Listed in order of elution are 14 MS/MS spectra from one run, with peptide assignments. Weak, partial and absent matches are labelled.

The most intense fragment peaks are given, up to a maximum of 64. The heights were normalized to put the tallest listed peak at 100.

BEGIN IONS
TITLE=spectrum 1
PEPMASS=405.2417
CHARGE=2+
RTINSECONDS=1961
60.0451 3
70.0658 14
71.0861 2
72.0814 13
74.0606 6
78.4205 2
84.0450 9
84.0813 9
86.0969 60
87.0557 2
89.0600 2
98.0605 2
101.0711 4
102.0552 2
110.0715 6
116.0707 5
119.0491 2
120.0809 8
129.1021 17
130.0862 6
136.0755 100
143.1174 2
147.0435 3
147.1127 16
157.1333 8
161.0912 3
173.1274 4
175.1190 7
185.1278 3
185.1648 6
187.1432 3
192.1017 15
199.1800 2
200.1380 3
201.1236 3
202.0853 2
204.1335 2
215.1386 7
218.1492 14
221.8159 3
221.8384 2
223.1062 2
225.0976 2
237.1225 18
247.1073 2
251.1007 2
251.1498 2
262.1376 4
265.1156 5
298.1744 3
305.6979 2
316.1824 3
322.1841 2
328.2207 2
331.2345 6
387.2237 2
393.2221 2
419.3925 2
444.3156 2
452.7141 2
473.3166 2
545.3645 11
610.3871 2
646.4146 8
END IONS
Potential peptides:
1. YTTLIAK	99%
Mass error: -0.7 ppm
Bond coverage: 6 of 6
Measured neutral mass: 808.469 Da
Residues whose order the peaks leave open: none
Assignments: 147.1127 y1, 218.1492 y2, 331.2345 y3, 444.3156 y4, 545.3645 y5, 646.4146 y6, 265.1156 b2, 129.1021 y1-H2O, 130.0862 y1-NH3, 200.1380 y2-H2O, 201.1236 y2-NH3, 247.1073 b2-H2O, 237.1225 a2, 157.1333 IA-CO internal, 185.1278 IA internal, 187.1432 TL-CO internal, 215.1386 TL internal, 328.2207 TLI internal, 74.0606 T immonium, 84.0813 K-NH3 immonium, 86.0969 L/I immonium, 136.0755 Y immonium

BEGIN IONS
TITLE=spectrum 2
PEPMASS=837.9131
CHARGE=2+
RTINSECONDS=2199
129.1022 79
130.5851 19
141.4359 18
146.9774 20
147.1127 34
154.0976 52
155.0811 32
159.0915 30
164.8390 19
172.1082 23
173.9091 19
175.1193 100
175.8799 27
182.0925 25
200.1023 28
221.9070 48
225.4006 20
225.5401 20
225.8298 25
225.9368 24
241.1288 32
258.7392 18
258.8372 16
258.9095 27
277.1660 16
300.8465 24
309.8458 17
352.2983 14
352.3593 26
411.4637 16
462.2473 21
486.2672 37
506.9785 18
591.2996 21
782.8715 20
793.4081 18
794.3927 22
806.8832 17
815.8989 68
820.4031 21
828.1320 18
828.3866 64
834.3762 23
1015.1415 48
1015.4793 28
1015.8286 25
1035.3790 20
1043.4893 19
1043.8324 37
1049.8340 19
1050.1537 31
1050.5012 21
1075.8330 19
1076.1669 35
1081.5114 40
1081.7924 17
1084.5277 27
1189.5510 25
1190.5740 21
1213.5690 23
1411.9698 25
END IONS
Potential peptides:
1. TRVEGGQLGGEEWTR	90%
Mass error: -0.3 ppm
Bond coverage: 5 of 14
Measured neutral mass: 1673.812 Da
Residues whose order the peaks leave open: T1-E4, G5-L8, G9-E11, W13-T14
Assignments: 175.1193 y1, 462.2473 y3, 591.2996 y4, 834.3762 y7, 1189.5510 y11, 486.2672 b4, 1084.5277 b11, 1213.5690 b12, 241.1288 b2-NH3, 159.0915 W immonium

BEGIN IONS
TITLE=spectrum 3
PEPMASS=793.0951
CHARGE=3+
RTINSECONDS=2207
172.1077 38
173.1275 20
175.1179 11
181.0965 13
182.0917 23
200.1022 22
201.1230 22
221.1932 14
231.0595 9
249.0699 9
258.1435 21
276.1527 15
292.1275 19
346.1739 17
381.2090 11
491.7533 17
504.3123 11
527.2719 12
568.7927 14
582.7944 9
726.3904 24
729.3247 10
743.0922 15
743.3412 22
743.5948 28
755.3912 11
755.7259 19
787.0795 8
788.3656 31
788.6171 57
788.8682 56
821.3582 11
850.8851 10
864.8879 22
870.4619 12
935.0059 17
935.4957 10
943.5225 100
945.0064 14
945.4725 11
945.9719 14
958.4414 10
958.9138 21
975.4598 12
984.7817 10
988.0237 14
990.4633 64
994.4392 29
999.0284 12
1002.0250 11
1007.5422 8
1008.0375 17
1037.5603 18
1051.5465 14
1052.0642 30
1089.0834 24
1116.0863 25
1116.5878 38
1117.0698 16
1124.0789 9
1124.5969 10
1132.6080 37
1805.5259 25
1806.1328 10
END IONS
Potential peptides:
1. ISYQPENIRPNRHVANIVEK	90%
Mass error: -1.2 ppm
Bond coverage: 8 of 19
Measured neutral mass: 2376.263 Da
Residues whose order the peaks leave open: P5-I8, R9-I17
Assignments: 276.1527 y2, 943.5225 y16++, 1007.5422 y17++, 1089.0834 y18++, 726.3904 y18+++, 1132.6080 y19++, 201.1230 b2, 945.4725 b8, 1002.0250 b17++, 1051.5465 b18++, 1116.0863 b19++, 258.1435 y2-H2O, 935.0059 y16-NH3++, 999.0284 y17-NH3++, 1124.0789 y19-NH3++, 346.1739 b3-H2O, 173.1275 a2, 787.0795 prec-H2O+++, 1008.0375 y17++ M+1, 1116.5878 b19++ M+1

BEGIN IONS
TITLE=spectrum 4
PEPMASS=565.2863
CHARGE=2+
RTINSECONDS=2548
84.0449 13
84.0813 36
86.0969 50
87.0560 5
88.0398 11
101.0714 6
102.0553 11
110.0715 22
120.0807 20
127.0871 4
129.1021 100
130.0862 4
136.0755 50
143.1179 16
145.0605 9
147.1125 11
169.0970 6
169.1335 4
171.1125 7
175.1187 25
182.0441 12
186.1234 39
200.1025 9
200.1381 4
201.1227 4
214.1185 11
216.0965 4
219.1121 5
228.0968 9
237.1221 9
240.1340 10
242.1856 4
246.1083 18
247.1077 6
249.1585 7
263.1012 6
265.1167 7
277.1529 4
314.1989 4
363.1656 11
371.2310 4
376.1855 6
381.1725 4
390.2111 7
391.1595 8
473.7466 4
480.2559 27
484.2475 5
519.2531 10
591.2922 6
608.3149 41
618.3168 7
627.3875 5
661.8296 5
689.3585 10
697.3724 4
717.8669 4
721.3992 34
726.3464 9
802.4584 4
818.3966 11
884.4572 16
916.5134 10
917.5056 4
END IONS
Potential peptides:
1. SGTYLQGTFR	99%
Mass error: +1.5 ppm
Bond coverage: 6 of 9
Measured neutral mass: 1128.558 Da
Residues whose order the peaks leave open: S1-G2, G7-F9
Assignments: 175.1187 y1, 480.2559 y4, 608.3149 y5, 721.3992 y6, 884.4572 y7, 145.0605 b2, 246.1083 b3, 591.2922 y5-NH3, 484.2475 y8-H2O++, 228.0968 b3-H2O, 391.1595 b4-H2O, 84.0449 Q-NH3 immonium, 86.0969 L/I immonium, 101.0714 Q immonium, 120.0807 F immonium, 136.0755 Y immonium
Looks chimeric with: EKDFLLKEAVESQR, charge 3, m/z 564.64; its peaks: 390.2111 y3, 519.2531 y4, 618.3168 y5, 689.3585 y6, 818.3966 y7

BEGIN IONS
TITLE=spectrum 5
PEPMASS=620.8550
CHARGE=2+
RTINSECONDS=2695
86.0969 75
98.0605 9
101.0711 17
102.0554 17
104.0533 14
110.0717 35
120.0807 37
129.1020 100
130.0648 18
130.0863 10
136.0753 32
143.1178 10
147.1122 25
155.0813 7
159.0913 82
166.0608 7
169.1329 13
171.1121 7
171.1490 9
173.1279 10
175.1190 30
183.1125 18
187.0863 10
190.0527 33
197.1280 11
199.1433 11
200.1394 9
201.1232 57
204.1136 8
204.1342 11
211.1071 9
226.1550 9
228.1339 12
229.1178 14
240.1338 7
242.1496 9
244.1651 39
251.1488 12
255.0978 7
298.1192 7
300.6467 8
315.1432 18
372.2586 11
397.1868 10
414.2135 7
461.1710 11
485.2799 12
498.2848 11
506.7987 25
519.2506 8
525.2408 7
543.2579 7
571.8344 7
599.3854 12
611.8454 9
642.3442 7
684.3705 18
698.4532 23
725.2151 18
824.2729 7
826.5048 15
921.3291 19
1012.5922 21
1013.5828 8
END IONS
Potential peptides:
1. EVWQVNLKPK	99%
Mass error: -1.7 ppm
Bond coverage: 7 of 9
Measured neutral mass: 1239.695 Da
Residues whose order the peaks leave open: E1-V2, N6-L7
Assignments: 147.1122 y1, 244.1651 y2, 372.2586 y3, 599.3854 y5, 698.4532 y6, 826.5048 y7, 1012.5922 y8, 506.7987 y8++, 229.1178 b2, 543.2579 b4, 129.1020 y1-H2O, 130.0863 y1-NH3, 226.1550 y2-H2O, 498.2848 y8-NH3++, 211.1071 b2-H2O, 397.1868 b3-H2O, 525.2408 b4-H2O, 102.0554 a1, 201.1232 a2, 611.8454 prec-H2O++, 200.1394 QV-CO internal, 228.1339 QV internal, 315.1432 WQ internal, 414.2135 VWQ internal, 86.0969 L/I immonium, 101.0711 Q immonium, 159.0913 W immonium

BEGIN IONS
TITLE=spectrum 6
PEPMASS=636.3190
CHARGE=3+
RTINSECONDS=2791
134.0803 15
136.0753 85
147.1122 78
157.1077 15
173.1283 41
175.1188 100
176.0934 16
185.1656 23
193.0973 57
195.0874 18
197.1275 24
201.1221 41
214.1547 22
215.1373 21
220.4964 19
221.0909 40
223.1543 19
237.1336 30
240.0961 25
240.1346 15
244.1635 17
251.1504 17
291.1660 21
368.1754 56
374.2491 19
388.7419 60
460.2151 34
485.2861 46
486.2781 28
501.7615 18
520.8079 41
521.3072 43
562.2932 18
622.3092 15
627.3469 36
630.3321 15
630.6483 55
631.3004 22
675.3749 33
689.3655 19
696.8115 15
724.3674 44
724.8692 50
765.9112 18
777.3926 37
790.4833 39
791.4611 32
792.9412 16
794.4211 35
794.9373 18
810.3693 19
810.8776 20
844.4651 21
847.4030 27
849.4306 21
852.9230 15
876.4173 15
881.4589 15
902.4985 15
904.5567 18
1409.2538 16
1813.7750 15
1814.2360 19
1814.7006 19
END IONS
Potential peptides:
1. RSTDFTSRDYYINIR	90%
Mass error: +1.0 ppm
Bond coverage: 4 of 14
Measured neutral mass: 1905.935 Da
Residues whose order the peaks leave open: R1-D4, F5-Y11, I12-N13
Assignments: 175.1188 y1, 724.3674 y11++, 460.2151 b4, 696.8115 b11++, 810.3693 b13++, 157.1077 y1-H2O, 630.6483 prec-NH3+++, 136.0753 Y immonium, 724.8692 y11++ M+1, 810.8776 b13++ M+1

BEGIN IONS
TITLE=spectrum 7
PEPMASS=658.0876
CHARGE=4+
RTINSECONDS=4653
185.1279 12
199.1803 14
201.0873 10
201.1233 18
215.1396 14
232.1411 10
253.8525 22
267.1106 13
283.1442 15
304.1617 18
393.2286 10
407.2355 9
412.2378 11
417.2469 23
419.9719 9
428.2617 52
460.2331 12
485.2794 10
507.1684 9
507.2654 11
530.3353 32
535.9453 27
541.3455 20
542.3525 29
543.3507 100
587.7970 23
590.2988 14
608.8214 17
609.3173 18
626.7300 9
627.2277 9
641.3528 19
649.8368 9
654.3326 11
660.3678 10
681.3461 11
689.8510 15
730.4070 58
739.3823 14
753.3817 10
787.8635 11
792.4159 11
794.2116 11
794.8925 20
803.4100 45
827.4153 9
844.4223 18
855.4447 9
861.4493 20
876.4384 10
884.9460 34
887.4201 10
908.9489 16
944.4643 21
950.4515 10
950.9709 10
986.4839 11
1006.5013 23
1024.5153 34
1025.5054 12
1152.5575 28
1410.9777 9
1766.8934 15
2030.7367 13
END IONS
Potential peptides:
1. KENKELAEVAEHVQYMAELIER	99%
Mass error: -0.2 ppm
Bond coverage: 13 of 21
Measured neutral mass: 2628.321 Da
Residues whose order the peaks leave open: K1-N3, K4-L6, A10-H12, A17-E18, E21-R22
Assignments: 304.1617 y2, 417.2469 y3, 530.3353 y4, 730.4070 y6, 861.4493 y7, 1024.5153 y8, 1152.5575 y9, 794.8925 y13++, 844.4223 y14++, 908.9489 y15++, 944.4643 y16++, 753.3817 y19+++, 689.8510 b12++, 460.2331 b12+++, 739.3823 b13++, 803.4100 b14++, 535.9453 b14+++, 884.9460 b15++, 590.2988 b15+++, 950.4515 b16++, 641.3528 y5-H2O, 1006.5013 y8-H2O, 681.3461 b12-NH3++, 876.4384 b15-NH3++, 185.1279 LA internal, 201.0873 AE internal, 267.1106 EH internal

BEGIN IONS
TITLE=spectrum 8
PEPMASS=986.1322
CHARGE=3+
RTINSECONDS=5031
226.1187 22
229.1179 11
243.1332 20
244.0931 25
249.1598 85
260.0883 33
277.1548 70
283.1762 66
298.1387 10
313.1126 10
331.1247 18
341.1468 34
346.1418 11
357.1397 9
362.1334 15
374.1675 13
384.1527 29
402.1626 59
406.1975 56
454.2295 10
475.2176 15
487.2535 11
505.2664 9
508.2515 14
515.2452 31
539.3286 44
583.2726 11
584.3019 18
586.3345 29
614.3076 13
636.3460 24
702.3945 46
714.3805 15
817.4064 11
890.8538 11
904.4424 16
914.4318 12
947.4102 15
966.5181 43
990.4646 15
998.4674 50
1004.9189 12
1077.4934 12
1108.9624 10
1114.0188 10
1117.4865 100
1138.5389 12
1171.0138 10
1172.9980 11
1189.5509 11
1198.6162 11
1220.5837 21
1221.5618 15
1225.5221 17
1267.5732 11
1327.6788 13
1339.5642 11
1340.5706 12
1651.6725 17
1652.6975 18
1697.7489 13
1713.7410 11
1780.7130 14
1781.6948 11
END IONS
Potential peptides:
1. LQAVMCIISTIMESCPSTSSFYSSATAK	60%
2. QSGTRHTQTSSGGQAASSHEQARSSAGER	15%
Measured neutral mass: 2955.375 Da
Assignments (first sequence): 1652.6975 y16
Looks chimeric with: SGDAAIVDMVPGKPM(ox)CVESFSDYPPLGR, charge 3, m/z 985.46; its peaks: 260.0883 b3, 331.1247 b4, 402.1626 b5, 515.2452 b6, 539.3286 y5, 702.3945 y6

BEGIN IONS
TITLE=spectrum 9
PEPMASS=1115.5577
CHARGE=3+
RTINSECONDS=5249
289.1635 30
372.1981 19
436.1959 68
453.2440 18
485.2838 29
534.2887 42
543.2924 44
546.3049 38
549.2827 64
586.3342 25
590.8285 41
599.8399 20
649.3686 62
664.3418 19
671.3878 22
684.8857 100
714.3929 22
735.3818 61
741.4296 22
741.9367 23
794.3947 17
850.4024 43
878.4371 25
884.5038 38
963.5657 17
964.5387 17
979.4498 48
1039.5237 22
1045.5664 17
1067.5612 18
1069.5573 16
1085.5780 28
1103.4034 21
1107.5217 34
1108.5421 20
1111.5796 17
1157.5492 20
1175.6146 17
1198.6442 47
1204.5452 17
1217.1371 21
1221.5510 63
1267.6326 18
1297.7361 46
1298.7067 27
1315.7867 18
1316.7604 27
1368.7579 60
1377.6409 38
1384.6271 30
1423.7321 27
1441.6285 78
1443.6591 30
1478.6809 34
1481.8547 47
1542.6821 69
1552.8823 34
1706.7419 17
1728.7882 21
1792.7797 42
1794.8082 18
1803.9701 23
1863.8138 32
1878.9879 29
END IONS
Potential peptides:
1. FRELPAGINSIVAIASYTGYNQEDSVIM(ox)NR	99%
Mass error: +0.2 ppm
Bond coverage: 20 of 29
Measured neutral mass: 3343.651 Da
Residues whose order the peaks leave open: F1-L4, P5-A6, G7-I8, N9-S10, S16-Y17, S25-V26, N29-R30
Assignments: 289.1635 y2, 436.1959 y3, 549.2827 y4, 735.3818 y6, 850.4024 y7, 979.4498 y8, 1107.5217 y9, 1221.5510 y10, 1384.6271 y11, 1441.6285 y12, 1542.6821 y13, 1792.7797 y15, 1863.8138 y16, 546.3049 b4, 714.3929 b6, 884.5038 b8, 1085.5780 b10, 543.2924 b10++, 1198.6442 b11, 599.8399 b11++, 1297.7361 b12, 649.3686 b12++, 1368.7579 b13, 684.8857 b13++, 1481.8547 b14, 741.4296 b14++, 1552.8823 b15, 372.1981 y3-CH4SO, 485.2838 y4-CH4SO, 671.3878 y6-CH4SO, 1157.5492 y10-CH4SO, 1204.5452 y10-NH3, 1377.6409 y12-CH4SO, 1478.6809 y13-CH4SO, 1728.7882 y15-CH4SO, 1067.5612 b10-H2O, 534.2887 b10-H2O++, 590.8285 b11-H2O++, 453.2440 PAGIN internal, 741.9367 b14++ M+1

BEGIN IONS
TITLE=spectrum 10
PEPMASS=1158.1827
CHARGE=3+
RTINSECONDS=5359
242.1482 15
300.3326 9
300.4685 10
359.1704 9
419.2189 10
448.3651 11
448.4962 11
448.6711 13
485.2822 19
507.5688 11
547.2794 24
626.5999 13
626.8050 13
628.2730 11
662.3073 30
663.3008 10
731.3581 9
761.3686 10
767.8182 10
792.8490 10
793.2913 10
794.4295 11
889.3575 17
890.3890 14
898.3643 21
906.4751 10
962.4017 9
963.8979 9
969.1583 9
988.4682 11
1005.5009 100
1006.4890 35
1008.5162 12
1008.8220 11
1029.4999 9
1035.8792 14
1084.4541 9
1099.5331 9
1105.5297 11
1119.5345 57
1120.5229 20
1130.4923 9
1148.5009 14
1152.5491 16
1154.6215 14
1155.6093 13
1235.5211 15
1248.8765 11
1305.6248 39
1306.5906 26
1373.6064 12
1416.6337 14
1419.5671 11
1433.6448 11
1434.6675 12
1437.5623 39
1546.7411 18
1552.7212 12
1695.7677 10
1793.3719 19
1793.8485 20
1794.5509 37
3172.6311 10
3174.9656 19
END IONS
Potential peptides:
1. ETEARDEM(ox)GLSSDPNFMLQWNPFVDGANTGK	90%
Mass error: -2.4 ppm
Bond coverage: 14 of 30
Measured neutral mass: 3471.526 Da
Residues whose order the peaks leave open: E1-L10, S12-D13, N15-F16, P22-F23, G26-A27, N28-K31
Assignments: 419.2189 y4, 547.2794 y6, 662.3073 y7, 761.3686 y8, 1005.5009 y10, 1119.5345 y11, 1305.6248 y12, 1433.6448 y13, 1546.7411 y14, 1148.5009 b10, 1235.5211 b11, 1437.5623 b13, 767.8182 b14++, 898.3643 b16++, 963.8979 b17++, 1084.4541 b19++, 988.4682 y10-NH3, 1416.6337 y13-NH3, 1130.4923 b10-H2O, 1419.5671 b13-H2O, 889.3575 b16-H2O++, 242.1482 LQ internal, 359.1704 PNF internal

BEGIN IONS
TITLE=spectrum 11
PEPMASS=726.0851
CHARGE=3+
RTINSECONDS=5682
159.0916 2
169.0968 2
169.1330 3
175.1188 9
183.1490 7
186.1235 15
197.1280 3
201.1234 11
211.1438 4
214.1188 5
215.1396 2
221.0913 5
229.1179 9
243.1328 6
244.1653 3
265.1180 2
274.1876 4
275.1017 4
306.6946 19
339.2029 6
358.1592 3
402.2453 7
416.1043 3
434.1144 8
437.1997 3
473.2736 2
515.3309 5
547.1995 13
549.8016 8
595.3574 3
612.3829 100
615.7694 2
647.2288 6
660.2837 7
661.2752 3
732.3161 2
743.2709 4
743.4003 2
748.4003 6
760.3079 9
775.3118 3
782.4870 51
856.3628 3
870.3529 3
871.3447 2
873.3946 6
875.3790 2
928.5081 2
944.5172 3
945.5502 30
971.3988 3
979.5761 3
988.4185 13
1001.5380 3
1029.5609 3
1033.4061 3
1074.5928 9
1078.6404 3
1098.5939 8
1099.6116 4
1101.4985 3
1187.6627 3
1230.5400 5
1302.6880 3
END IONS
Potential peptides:
1. VPEGLLKDLLPGPVTLVMER	90%
Mass error: -0.1 ppm
Bond coverage: 6 of 19
Measured neutral mass: 2175.233 Da
Residues whose order the peaks leave open: V1-P2, E3-L10, P13-V14, T15-E19
Assignments: 175.1188 y1, 748.4003 y6, 944.5172 y8, 1001.5380 y9, 1098.5939 y10, 549.8016 y10++, 197.1280 b2, 1078.6404 b10, 169.1330 a2

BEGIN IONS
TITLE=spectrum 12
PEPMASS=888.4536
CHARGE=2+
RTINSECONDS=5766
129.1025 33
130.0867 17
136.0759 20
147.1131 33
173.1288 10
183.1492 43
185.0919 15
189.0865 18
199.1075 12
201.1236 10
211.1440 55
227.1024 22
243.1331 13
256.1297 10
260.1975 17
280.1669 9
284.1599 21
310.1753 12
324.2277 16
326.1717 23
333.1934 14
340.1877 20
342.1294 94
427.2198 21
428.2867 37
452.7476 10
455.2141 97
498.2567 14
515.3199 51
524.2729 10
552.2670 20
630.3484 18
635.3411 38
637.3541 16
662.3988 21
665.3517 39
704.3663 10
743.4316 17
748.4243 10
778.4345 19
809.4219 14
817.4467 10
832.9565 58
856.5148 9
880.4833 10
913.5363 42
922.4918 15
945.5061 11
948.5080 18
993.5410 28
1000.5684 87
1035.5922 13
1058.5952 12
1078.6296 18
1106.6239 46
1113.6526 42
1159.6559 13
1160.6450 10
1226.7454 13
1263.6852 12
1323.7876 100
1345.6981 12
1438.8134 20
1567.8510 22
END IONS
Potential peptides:
1. TSLEDATLQIEELWK	90%
Mass error: -3.5 ppm
Bond coverage: 9 of 14
Measured neutral mass: 1774.893 Da
Residues whose order the peaks leave open: T1-S2, L3-E4, D5-A6, E11-L13
Assignments: 147.1131 y1, 333.1934 y2, 704.3663 y5, 817.4467 y6, 945.5061 y7, 1058.5952 y8, 1159.6559 y9, 1345.6981 y11, 189.0865 b2, 129.1025 y1-H2O, 130.0867 y1-NH3, 284.1599 b3-H2O

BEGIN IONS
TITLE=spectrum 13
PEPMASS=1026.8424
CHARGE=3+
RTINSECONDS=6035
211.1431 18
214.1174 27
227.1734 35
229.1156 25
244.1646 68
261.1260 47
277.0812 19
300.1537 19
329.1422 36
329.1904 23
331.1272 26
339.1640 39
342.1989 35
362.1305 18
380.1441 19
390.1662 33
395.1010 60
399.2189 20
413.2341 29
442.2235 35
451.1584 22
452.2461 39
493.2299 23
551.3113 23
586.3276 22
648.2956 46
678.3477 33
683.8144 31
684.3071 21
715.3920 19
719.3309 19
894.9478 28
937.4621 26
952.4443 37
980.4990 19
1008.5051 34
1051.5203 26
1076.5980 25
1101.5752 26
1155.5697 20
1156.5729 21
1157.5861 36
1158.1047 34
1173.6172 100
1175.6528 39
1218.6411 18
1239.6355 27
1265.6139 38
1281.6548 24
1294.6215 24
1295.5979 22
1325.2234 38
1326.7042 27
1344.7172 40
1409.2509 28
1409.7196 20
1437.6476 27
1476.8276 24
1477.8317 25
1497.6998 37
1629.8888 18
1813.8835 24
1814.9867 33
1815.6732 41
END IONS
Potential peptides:
1. ADIIHACDIVEDAAIAYGYNNIQM(ox)TLPK	90%
Mass error: +7.0 ppm
Bond coverage: 9 of 27
Measured neutral mass: 3077.505 Da
Residues whose order the peaks leave open: A1-I3, H5-I9, E11-D12, I15-Y17, G18-L26, P27-K28
Assignments: 244.1646 y2, 1294.6215 y11, 300.1537 b3, 413.2341 b4, 952.4443 b9, 1051.5203 b10, 1295.5979 b12, 648.2956 b12++, 683.8144 b13++, 1437.6476 b14, 719.3309 b14++, 715.3920 y6-H2O, 1173.6172 y10-CH4SO

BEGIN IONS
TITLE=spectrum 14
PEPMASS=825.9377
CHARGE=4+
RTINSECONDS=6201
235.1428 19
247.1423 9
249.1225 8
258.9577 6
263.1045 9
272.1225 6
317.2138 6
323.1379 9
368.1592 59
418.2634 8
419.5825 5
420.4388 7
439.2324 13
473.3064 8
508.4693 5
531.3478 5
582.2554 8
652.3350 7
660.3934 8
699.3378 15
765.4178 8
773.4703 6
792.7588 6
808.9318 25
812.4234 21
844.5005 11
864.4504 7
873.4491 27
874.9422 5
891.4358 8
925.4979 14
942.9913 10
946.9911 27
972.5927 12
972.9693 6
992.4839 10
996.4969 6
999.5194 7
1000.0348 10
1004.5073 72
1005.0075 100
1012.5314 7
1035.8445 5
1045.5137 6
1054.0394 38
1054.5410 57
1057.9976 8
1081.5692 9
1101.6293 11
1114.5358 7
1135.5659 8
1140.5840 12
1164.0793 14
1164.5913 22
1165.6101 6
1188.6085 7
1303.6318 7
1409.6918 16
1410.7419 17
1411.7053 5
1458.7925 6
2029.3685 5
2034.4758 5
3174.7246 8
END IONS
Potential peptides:
1. GRDLEQILSQYITFVKPAFEEFCLPTKK	90%
Mass error: -1.4 ppm
Bond coverage: 9 of 27
Measured neutral mass: 3299.722 Da
Residues whose order the peaks leave open: G1-Q6, T13-K16, P17-L24, P25-K28
Assignments: 473.3064 y4, 1409.6918 y12, 942.9913 y16++, 999.5194 y17++, 1188.6085 y20++, 792.7588 y20+++, 699.3378 b6, 812.4234 b7, 925.4979 b8, 1012.5314 b9, 1140.5840 b10, 1303.6318 b11, 652.3350 b11++, 873.4491 b15-H2O++
Looks chimeric with: FGYVDFESAEDLEKALELTGLK, charge 3, m/z 825.41; its peaks: 317.2138 y3, 368.1592 b3, 418.2634 y4, 531.3478 y5, 773.4703 y7, 844.5005 y8, 1458.7925 y13

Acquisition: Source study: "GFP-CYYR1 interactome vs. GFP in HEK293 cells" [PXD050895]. Species sampled: Homo sapiens. Experimental condition: strain: HEK293; material: cell lysate; extract: GFP-Trap affinity pull-down. The sample was digested using trypsin. Instrument and fragmentation method: Q Exactive HF-X, HCD.